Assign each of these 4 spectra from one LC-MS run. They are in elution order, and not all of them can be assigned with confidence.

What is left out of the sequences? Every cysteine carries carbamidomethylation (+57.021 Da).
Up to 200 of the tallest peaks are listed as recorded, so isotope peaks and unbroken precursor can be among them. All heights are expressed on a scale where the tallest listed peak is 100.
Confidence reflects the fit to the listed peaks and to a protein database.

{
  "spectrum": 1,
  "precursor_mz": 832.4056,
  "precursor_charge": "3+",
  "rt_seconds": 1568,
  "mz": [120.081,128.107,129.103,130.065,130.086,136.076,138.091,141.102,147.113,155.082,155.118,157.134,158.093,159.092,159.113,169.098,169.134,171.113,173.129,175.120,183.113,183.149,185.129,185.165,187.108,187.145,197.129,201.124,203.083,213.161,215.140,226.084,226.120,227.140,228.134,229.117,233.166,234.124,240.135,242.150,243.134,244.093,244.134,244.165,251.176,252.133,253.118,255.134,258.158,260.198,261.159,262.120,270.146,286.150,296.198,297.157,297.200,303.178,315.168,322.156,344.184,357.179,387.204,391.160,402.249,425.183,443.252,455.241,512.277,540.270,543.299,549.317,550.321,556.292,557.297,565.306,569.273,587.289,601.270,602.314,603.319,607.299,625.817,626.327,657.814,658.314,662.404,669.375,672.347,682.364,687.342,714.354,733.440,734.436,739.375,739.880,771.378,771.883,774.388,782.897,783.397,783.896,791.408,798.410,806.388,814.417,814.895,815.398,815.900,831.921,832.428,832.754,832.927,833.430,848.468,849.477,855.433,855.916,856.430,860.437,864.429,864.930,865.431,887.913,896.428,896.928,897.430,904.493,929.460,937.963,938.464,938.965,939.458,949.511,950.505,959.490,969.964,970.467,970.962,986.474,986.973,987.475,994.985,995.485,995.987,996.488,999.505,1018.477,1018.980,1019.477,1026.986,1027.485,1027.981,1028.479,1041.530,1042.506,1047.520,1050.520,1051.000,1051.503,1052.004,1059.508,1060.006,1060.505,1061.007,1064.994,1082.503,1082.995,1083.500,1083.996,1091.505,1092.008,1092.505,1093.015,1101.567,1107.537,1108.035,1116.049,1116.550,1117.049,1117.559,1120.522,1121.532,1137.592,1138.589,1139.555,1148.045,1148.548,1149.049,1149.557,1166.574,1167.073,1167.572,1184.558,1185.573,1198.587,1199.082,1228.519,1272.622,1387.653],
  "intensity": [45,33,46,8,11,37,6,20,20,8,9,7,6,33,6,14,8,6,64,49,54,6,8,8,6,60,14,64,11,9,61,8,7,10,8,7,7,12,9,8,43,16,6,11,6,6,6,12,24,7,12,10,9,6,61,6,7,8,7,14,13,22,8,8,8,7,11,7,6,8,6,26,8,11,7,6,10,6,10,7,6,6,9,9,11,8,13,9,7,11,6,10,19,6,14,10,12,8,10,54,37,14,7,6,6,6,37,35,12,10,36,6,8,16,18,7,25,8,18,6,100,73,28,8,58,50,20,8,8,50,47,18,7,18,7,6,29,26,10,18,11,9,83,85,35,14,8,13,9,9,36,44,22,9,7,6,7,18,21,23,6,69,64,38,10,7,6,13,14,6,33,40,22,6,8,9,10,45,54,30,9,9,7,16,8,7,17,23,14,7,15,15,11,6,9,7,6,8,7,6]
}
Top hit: VTLENFYSNLIAQHEEREM[Oxidation]R (99%)
Elemental formula: C107H167N31O36S
Precursor mass error: +1.6 ppm
Protein match: Serine/threonine-protein kinase 38 (STK38, Q15208)
Protein positions: 25-44
Organism: Homo sapiens
Ion assignments:
  120.081 Imm-F
  136.076 Imm-Y
  158.093 y1-NH3
  173.129 a2
  175.120 y1
  183.113 b2-H2O
  201.124 b2
  258.158 y2-CH4SO
  296.198 b3-H2O
  297.157 int. SNL-H2O
  297.200 b3-H2O 13C
  315.168 int. SNL
  322.156 y2
  344.184 int. TLE
  357.179 int. LEN
  391.160 int. ENF
  425.183 int. NFY
  443.252 b4
  540.270 b5-NH3
  543.299 y4-CH4SO
  569.273 y9-CH4SO(2+)
  601.270 y9(2+)
  607.299 y4
  625.817 y10-CH4SO(2+)
  657.814 y10(2+)
  658.314 y10(2+) 13C
  672.347 y5-CH4SO
  682.364 y11-CH4SO(2+)
  687.342 b6-NH3
  714.354 y11(2+)
  771.378 y12(2+)
  771.883 y12(2+) 13C
  782.897 y13-CH4SO(2+)
  783.397 y13-CH4SO(2+) 13C
  783.896 y13-CH4SO(2+) 13C2
  806.388 y13-NH3(2+)
  814.895 y13(2+)
  815.398 y13(2+) 13C
  815.900 y13(2+) 13C2
  864.429 y14-CH4SO(2+)
  864.930 y14-CH4SO(2+) 13C
  865.431 y14-CH4SO(2+) 13C2
  887.913 y14-NH3(2+)
  896.428 y14(2+)
  896.928 y14(2+) 13C
  897.430 y14(2+) 13C2
  937.963 y15-CH4SO(2+)
  938.464 y15-CH4SO(2+) 13C
  938.965 y15-CH4SO(2+) 13C2
  969.964 y15(2+)
  970.467 y15(2+) 13C
  970.962 y15(2+) 13C2
  994.985 y16-CH4SO(2+)
  995.485 y16-CH4SO(2+) 13C
  995.987 y16-CH4SO(2+) 13C2
  996.488 y16-CH4SO(2+) 13C3
  1018.477 y16-NH3(2+)
  1018.980 y16-NH3(2+) 13C
  1019.477 y16-NH3(2+) 13C2
  1026.986 y16(2+)
  1027.485 y16(2+) 13C
  1027.981 y16(2+) 13C2
  1028.479 y16(2+) 13C3
  1059.508 y17-CH4SO(2+)
  1060.006 y17-CH4SO(2+) 13C
  1060.505 y17-CH4SO(2+) 13C2
  1061.007 y17-CH4SO(2+) 13C3
  1082.503 y17-H2O(2+)
  1082.995 y17-NH3(2+)
  1083.500 y17-NH3(2+) 13C
  1083.996 y17-NH3(2+) 13C2
  1091.505 y17(2+)
  1092.008 y17(2+) 13C
  1092.505 y17(2+) 13C2
  1093.015 y17(2+) 13C3
  1116.049 y18-CH4SO(2+)
  1116.550 y18-CH4SO(2+) 13C
  1117.049 y18-CH4SO(2+) 13C2
  1117.559 y18-CH4SO(2+) 13C3
  1148.045 y18(2+)
  1148.548 y18(2+) 13C
  1149.049 y18(2+) 13C2
  1149.557 y18(2+) 13C3

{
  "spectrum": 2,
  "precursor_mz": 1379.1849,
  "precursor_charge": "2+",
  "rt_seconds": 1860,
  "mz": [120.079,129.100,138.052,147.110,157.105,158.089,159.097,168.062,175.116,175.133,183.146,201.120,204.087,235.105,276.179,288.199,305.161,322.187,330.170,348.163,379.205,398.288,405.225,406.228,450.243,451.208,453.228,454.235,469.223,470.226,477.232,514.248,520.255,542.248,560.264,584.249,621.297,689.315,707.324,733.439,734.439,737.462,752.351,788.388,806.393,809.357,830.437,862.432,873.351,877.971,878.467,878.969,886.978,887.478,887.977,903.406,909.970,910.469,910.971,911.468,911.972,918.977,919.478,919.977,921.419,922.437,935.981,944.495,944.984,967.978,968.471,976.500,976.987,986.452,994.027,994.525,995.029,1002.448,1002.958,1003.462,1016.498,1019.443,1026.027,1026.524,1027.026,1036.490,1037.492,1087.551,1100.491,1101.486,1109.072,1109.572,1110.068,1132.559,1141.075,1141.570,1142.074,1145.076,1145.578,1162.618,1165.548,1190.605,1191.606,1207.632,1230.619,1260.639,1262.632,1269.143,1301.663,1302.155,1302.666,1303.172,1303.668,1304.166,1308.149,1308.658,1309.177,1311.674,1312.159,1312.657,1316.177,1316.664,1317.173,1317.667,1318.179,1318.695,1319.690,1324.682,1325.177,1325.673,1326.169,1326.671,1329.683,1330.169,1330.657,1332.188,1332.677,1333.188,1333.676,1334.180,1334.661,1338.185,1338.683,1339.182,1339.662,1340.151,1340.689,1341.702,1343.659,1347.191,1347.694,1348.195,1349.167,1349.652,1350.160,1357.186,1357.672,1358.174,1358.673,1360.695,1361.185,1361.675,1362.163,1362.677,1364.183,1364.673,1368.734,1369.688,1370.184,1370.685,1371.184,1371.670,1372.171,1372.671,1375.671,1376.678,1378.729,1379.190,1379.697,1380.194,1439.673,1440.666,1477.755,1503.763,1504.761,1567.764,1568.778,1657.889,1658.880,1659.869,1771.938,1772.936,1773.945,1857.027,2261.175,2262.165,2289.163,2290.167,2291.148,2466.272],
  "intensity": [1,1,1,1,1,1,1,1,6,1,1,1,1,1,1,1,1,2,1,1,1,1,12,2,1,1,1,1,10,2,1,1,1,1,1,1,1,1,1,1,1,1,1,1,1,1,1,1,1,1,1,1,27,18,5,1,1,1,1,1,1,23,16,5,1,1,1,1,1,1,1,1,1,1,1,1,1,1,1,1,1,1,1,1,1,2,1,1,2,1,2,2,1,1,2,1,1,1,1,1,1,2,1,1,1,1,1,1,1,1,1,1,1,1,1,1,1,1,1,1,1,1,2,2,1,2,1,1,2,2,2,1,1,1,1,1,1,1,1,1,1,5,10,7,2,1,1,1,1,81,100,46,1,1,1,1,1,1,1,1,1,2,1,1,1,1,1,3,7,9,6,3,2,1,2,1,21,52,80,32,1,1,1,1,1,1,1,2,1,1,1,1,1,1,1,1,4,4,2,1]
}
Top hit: FSLETEVDLRKPLENLGMTDM[Oxidation]FR (80%) or FSLETEVDLRKPLENLGM[Oxidation]TDMFR (10%)
Protein match: Plasminogen activator inhibitor 1 (SERPINE1, P05121)
Protein positions: 301-323
Organism: Homo sapiens
Ion assignments, taking the likeliest candidate:
  120.079 Imm-F
  158.089 y1-NH3
  175.116 y1
  235.105 b2
  305.161 y2-NH3
  322.187 y2
  398.288 int. LRK
  405.225 y3-CH4SO
  406.228 y3-CH4SO 13C
  469.223 y3
  470.226 y3 13C
  477.232 b4
  520.255 y4-CH4SO
  560.264 b5-H2O
  584.249 y4
  621.297 y5-CH4SO
  689.315 b6-H2O
  707.324 b6
  788.388 b7-H2O
  806.393 b7
  809.357 y7-CH4SO
  830.437 y14-CH4SO(2+)
  862.432 y14(2+)
  873.351 y7
  886.978 y15-CH4SO(2+)
  887.478 y15-CH4SO(2+) 13C
  887.977 y15-CH4SO(2+) 13C2
  903.406 b8-H2O
  909.970 y15-H2O(2+)
  910.469 y15-H2O(2+) 13C
  910.971 y15-H2O(2+) 13C2
  911.468 y15-H2O(2+) 13C3
  918.977 y15(2+)
  919.478 y15(2+) 13C
  919.977 y15(2+) 13C2
  921.419 b8
  944.495 y16-CH4SO(2+)
  967.978 y16-NH3(2+)
  968.471 y16-NH3(2+) 13C
  976.500 y16(2+)
  986.452 y8
  994.027 y17-CH4SO(2+)
  994.525 y17-CH4SO(2+) 13C
  995.029 y17-CH4SO(2+) 13C2
  1016.498 b9-H2O
  1026.027 y17(2+)
  1026.524 y17(2+) 13C
  1027.026 y17(2+) 13C2
  1036.490 y9-CH4SO
  1037.492 y9-CH4SO 13C
  1087.551 b19(2+)
  1100.491 y9
  1101.486 y9 13C
  1109.072 y19-CH4SO(2+)
  1109.572 y19-CH4SO(2+) 13C
  1110.068 y19-CH4SO(2+) 13C2
  1132.559 y19-NH3(2+)
  1141.075 y19(2+)
  1141.570 y19(2+) 13C
  1142.074 y19(2+) 13C2
  1145.076 b20(2+)
  1145.578 b20(2+) 13C
  1162.618 a10
  1190.605 b10
  1191.606 b10 13C
  1301.663 b11-NH3
  1302.666 b11-NH3 13C
  1318.695 b11
  1319.690 b11 13C
  1347.191 precursor-CH4SO(2+)
  1347.694 precursor-CH4SO(2+) 13C
  1348.195 precursor-CH4SO(2+) 13C2
  1370.184 precursor-H2O(2+)
  1370.685 precursor-H2O(2+) 13C
  1371.184 precursor-H2O(2+) 13C2
  1375.671 y12-CH4SO
  1376.678 y12-CH4SO 13C
  1379.190 precursor(2+)
  1379.697 precursor(2+) 13C
  1380.194 precursor(2+) 13C2
  1439.673 y12
  1440.666 y12 13C
  1503.763 y13-CH4SO
  1504.761 y13-CH4SO 13C
  1567.764 y13
  1568.778 y13 13C
  1657.889 b14
  1658.880 b14 13C
  1659.869 y14-CH4SO
  1771.938 b15
  1772.936 b15 13C
  1773.945 b15 13C2
  2289.163 b20
  2290.167 b20 13C

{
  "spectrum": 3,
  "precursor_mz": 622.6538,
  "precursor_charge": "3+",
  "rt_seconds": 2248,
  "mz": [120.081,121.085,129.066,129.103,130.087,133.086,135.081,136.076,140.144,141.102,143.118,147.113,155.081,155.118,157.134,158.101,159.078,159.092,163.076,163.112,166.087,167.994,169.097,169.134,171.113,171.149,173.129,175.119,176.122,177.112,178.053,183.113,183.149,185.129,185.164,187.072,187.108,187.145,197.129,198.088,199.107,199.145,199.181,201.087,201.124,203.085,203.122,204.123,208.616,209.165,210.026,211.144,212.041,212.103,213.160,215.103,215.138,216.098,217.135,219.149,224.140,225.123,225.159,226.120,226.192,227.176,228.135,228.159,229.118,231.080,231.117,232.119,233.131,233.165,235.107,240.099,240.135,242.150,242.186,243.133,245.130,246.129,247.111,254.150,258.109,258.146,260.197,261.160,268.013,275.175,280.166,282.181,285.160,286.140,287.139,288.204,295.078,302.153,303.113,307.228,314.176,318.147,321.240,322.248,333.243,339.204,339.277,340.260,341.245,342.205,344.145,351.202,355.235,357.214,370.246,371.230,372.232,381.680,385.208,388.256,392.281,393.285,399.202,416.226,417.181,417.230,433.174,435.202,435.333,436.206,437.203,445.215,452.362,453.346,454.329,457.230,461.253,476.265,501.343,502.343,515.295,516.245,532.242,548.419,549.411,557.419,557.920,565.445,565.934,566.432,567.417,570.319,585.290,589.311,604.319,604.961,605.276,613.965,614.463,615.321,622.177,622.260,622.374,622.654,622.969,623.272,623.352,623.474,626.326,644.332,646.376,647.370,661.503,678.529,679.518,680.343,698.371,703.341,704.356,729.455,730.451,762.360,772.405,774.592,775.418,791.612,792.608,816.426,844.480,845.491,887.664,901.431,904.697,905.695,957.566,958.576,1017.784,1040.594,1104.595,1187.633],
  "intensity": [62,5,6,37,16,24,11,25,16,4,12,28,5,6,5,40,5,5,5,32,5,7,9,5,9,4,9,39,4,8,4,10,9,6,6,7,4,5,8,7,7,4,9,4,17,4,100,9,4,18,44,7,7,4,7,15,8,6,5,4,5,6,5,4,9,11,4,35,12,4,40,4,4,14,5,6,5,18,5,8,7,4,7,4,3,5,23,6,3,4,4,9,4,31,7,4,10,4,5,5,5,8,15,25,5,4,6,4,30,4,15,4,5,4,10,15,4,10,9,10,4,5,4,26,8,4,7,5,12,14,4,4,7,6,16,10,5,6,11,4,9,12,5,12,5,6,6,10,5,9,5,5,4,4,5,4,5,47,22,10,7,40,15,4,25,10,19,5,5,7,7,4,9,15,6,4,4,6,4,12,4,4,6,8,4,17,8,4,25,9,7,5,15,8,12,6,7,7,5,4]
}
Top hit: MVVDAVM[Oxidation]M[Oxidation]LDDLLQLK (99%)
Elemental formula: C80H140N18O26S3
Precursor mass error: +2.5 ppm
Protein match: T-complex protein 1 subunit eta (CCT7, Q99832)
Protein positions: 178-193
Organism: Homo sapiens
Ion assignments:
  129.103 y1-H2O
  130.087 y1-NH3
  147.113 y1
  203.122 a2
  204.123 a2 13C
  231.117 b2
  232.119 b2 13C
  242.186 y2-H2O
  260.197 y2
  286.140 int. VDA
  318.147 int. AVM[Oxidation]
  342.205 int. DLL
  344.145 int. LDD
  355.235 int. LLQ
  370.246 y3-H2O
  371.230 y3-NH3
  372.232 y3-NH3 13C
  385.208 int. VVDA
  388.256 y3
  433.174 int. DAVM[Oxidation]
  445.215 b4
  457.230 int. LDDL
  501.343 y4
  502.343 y4 13C
  516.245 b5
  615.321 b6
  622.654 precursor(3+)
  626.326 y10(2+)
  729.455 y6
  762.360 b7
  844.480 y7
  845.491 y7 13C
  957.566 y8
  958.576 y8 13C
  1104.595 y9
  1187.633 y10-CH4SO

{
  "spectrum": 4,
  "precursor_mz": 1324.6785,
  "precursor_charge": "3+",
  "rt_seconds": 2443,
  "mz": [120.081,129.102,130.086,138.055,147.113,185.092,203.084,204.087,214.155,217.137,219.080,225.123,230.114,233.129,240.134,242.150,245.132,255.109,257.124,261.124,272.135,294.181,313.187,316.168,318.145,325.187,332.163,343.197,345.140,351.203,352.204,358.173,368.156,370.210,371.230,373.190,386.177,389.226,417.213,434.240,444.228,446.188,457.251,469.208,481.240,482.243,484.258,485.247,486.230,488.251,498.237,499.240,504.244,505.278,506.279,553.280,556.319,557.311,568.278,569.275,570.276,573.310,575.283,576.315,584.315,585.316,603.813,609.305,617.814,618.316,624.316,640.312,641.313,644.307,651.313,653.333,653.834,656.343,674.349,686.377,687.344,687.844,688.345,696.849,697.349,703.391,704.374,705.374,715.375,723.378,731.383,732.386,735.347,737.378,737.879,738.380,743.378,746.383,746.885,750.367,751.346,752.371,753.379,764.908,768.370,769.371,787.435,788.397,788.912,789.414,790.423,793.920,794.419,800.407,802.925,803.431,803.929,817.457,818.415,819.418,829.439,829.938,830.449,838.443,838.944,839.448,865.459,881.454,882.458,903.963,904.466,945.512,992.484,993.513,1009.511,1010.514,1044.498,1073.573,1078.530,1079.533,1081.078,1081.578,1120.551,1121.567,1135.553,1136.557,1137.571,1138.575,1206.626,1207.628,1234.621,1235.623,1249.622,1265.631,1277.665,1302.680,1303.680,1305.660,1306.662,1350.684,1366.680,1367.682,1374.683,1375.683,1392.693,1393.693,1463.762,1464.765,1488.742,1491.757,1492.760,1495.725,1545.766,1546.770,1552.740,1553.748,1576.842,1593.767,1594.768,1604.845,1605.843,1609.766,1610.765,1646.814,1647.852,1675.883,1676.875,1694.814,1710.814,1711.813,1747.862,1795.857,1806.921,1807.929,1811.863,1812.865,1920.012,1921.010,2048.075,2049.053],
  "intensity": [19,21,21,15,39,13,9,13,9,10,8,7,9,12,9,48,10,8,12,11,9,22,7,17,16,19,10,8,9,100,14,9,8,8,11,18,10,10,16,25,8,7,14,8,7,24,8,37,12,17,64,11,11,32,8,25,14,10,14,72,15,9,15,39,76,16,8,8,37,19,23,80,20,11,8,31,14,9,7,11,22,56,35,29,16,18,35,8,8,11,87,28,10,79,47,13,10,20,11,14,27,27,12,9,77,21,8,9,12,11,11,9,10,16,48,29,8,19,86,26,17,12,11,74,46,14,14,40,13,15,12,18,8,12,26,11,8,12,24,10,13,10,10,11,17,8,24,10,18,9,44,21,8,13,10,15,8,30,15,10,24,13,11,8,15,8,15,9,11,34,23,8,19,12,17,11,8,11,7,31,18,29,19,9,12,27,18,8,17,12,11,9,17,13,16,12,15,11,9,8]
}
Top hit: DRNVVFSPYGVASVLAMLQLTTGGETQQQIQAAM[Oxidation]GFK (99%)
Elemental formula: C174H279N47O55S2
Precursor mass error: +5.4 ppm
Protein match: Plasminogen activator inhibitor 1 (SERPINE1, P05121)
Protein positions: 52-88
Organism: Homo sapiens
Ion assignments:
  120.081 Imm-F
  129.102 y1-H2O
  130.086 y1-NH3
  147.113 y1
  185.092 int. SP
  203.084 int. AM
  214.155 int. LQ-CO
  217.137 int. ML-CO
  219.080 int. AM[Oxidation]
  230.114 int. TQ
  233.129 int. PY-CO
  242.150 int. LQ
  245.132 int. ML
  255.109 b2-NH3
  257.124 int. QQ
  261.124 int. PY
  272.135 b2
  294.181 y2
  313.187 int. NVV
  316.168 int. LAM
  318.145 int. PYG
  325.187 int. QLT-H2O
  332.163 int. FSP
  343.197 int. QLT
  345.140 int. TGGE
  351.203 y3
  352.204 y3 13C
  358.173 int. TQQ
  370.210 int. QQI
  371.230 int. ASVL
  373.190 int. MLQ
  386.177 b3
  417.213 int. PYGV
  434.240 y4-CH4SO
  444.228 int. AMLQ
  457.251 a4
  485.247 b4
  486.230 int. TQQQ
  488.251 int. PYGVA
  498.237 y4
  499.240 y4 13C
  505.278 y5-CH4SO
  506.279 y5-CH4SO 13C
  556.319 a5
  568.278 b10(2+)
  569.275 y5
  570.276 y5 13C
  575.283 int. PYGVAS
  576.315 y6-CH4SO
  584.315 b5
  585.316 b5 13C
  609.305 b11-NH3(2+)
  617.814 b11(2+)
  618.316 b11(2+) 13C
  640.312 y6
  641.313 y6 13C
  653.333 b12(2+)
  653.834 b12(2+) 13C
  687.844 b13-H2O(2+)
  688.345 b13-H2O(2+) 13C
  696.849 b13(2+)
  697.349 b13(2+) 13C
  703.391 a6
  704.374 y7-CH4SO
  705.374 y7-CH4SO 13C
  731.383 b6
  732.386 b6 13C
  737.378 b14-H2O(2+)
  737.879 b14-H2O(2+) 13C
  738.380 b14-H2O(2+) 13C2
  746.383 b14(2+)
  746.885 b14(2+) 13C
  751.346 y7-NH3
  768.370 y7
  769.371 y7 13C
  790.423 a7
  793.920 b15-H2O(2+)
  794.419 b15-NH3(2+)
  800.407 b7-H2O
  802.925 b15(2+)
  803.431 b15(2+) 13C
  803.929 b15(2+) 13C2
  817.457 y8-CH4SO
  818.415 b7
  819.418 b7 13C
  829.439 b16-H2O(2+)
  829.938 b16-H2O(2+) 13C
  838.443 b16(2+)
  838.944 b16(2+) 13C
  839.448 b16(2+) 13C2
  881.454 y8
  882.458 y8 13C
  903.963 b17(2+)
  904.466 b17(2+) 13C
  945.512 y9-CH4SO
  992.484 y9-NH3
  1009.511 y9
  1010.514 y9 13C
  1073.573 y10-CH4SO
  1078.530 b9
  1079.533 b9 13C
  1081.078 b20(2+)
  1081.578 b20(2+) 13C
  1120.551 y10-NH3
  1135.553 b10
  1136.557 b10 13C
  1137.571 y10
  1138.575 y10 13C
  1206.626 a11
  1207.628 a11 13C
  1234.621 b11
  1235.623 b11 13C
  1265.631 y11
  1277.665 a12
  1302.680 y12-CH4SO
  1303.680 y12-CH4SO 13C
  1305.660 b12
  1306.662 b12 13C
  1366.680 y12
  1367.682 y12 13C
  1374.683 b13-H2O
  1375.683 b13-H2O 13C
  1392.693 b13
  1393.693 b13 13C
  1463.762 a14
  1464.765 a14 13C
  1488.742 y14-CH4SO
  1491.757 b14
  1492.760 b14 13C
  1495.725 y13
  1545.766 y15-CH4SO
  1546.770 y15-CH4SO 13C
  1552.740 y14
  1553.748 y14 13C
  1576.842 a15
  1604.845 b15
  1605.843 b15 13C
  1609.766 y15
  1610.765 y15 13C
  1646.814 y16-CH4SO
  1675.883 b16
  1676.875 b16 13C
  1710.814 y16
  1711.813 y16 13C
  1747.862 y17-CH4SO
  1806.921 b17
  1807.929 b17 13C
  1811.863 y17
  1812.865 y17 13C
  1920.012 b18
  1921.010 b18 13C
  2048.075 b19

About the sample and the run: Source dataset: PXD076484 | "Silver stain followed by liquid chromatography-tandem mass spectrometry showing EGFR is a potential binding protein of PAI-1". Organism of origin: Homo sapiens. The peptides come from proteins digested with trypsin. Instrument: Q Exactive Plus; fragmentation: HCD.